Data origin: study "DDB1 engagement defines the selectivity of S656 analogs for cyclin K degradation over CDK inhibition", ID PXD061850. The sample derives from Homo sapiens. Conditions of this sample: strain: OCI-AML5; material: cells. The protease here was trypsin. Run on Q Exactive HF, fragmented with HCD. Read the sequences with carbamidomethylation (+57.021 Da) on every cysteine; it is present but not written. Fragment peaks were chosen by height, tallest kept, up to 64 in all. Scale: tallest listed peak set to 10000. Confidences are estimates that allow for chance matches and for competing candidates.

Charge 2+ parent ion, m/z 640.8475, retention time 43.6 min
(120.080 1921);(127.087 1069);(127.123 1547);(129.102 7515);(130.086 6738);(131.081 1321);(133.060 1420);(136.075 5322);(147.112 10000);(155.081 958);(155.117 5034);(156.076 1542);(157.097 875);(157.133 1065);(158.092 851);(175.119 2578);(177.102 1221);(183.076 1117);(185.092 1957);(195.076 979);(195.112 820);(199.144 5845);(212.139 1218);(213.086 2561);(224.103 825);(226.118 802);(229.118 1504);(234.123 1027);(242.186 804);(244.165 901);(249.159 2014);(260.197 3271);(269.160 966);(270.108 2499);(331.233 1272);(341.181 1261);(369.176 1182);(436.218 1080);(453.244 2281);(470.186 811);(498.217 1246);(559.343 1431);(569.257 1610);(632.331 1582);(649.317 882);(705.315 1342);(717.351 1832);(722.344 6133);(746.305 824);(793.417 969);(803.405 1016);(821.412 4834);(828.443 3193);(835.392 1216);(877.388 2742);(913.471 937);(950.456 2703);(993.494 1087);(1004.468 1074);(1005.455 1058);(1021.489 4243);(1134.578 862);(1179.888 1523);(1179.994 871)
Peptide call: (+26.02)-KGGPSPGDVEAIK
Assignment confidence: likely
Observed mass: 1279.680 Da
Marked peaks: y1 147.11 | y1-H2O 129.10 | y1-NH3 130.09 | b8 722.34 | b1 155.12 | b9 821.41 | b11 1021.49 | y2 260.20 | y8 828.44 | b10 950.46 | internal PGD 270.11 | b5 453.24 | internal PS 185.09 | internal PGDVEA 569.26 | p-NH3++ 632.33 | a1 127.12 | internal VE 229.12 | y5 559.34 | b8-NH3 705.32 | y3 331.23 | internal PGDVE 498.22 | b2 212.14 | internal PGDV 369.18 | a11 993.49 | b5-NH3 436.22 | b11-NH3 1004.47 | internal GP-CO 127.09 | b9-H2O 803.41 | a9 793.42 | b3 269.16 | internal GP 155.08 | internal PS-CO 157.10 | b12 1134.58 | b2-NH3 195.11 | y2-H2O 242.19